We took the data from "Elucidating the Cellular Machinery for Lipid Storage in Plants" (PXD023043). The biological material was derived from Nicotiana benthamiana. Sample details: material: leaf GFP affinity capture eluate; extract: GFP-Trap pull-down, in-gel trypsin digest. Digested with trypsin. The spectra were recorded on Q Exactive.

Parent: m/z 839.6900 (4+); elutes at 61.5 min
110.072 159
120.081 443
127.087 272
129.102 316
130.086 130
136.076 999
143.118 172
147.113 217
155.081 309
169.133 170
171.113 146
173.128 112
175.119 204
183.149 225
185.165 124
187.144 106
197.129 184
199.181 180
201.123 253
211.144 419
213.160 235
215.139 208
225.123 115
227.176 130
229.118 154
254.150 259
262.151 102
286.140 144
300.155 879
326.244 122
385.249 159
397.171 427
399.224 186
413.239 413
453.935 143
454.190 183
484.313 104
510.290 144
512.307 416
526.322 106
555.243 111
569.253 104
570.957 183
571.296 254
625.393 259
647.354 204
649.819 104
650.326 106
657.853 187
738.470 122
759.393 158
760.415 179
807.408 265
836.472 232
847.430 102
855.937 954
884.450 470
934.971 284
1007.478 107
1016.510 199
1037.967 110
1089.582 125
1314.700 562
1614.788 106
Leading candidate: ADLLVLLSDVDGLYTGPPSDPQSELIHTYVK
Match confidence: 99%
PTMs: none | Calculated monoisotopic mass: 3354.7235 Da | Mass error: +2.2 ppm | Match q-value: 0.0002 | Order not fixed by the main ion series: A1-L3, S8-L13, P18-D20, P21-Q22, S23-L25, T28-V30
What each peak is:
* 147.11 = y1
* 510.29 = y4
* 647.35 = y5
* 254.15 = y6^3+
* 1089.58 = y9
* 1314.70 = y11
* 657.85 = y11^2+
* 807.41 = y14^2+
* 855.94 = y15^2+
* 570.96 = y15^3+
* 884.45 = y16^2+
* 934.97 = y17^2+
* 1016.51 = y18^2+
* 300.16 = b3
* 413.24 = b4
* 512.31 = b5
* 625.39 = b6
* 738.47 = b7
* 129.10 = y1-H2O
* 130.09 = y1-NH3
* 847.43 = y15-NH3^2+
* 484.31 = a5
* 127.09 = int GP-CO
* 143.12 = int GL-CO
* 155.08 = int GP
* 171.11 = int GL
* 173.13 = int LS-CO
* 185.17 = int LV-CO
* 199.18 = int LL-CO
* 201.12 = int LS
* 213.16 = int LV
* 227.18 = int LL
* 229.12 = int DL
* 286.14 = int DGL
* 326.24 = int LLV
* 397.17 = int PPSD
* 110.07 = imm H
* 136.08 = imm Y
* 571.30 = y15^3+ isotope